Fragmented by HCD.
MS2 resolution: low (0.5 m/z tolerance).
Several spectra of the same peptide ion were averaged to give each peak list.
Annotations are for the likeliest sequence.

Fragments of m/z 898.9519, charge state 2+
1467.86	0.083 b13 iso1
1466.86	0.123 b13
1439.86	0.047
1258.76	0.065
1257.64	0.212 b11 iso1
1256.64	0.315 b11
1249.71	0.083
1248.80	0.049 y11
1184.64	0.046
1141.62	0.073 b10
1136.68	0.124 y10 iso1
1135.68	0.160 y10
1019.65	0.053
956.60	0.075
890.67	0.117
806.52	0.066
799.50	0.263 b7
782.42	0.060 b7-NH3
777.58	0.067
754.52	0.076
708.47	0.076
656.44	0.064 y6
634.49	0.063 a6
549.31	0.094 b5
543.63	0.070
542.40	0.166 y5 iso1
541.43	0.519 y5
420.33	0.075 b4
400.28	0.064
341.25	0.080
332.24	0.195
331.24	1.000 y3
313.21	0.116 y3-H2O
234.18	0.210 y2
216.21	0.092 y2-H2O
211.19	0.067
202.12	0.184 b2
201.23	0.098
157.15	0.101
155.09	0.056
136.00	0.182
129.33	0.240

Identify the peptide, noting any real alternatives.
1) SNFAELHVGWDPLPSK [0.99]

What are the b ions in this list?
b2, b4, b5, b7, b10, b11 and b13.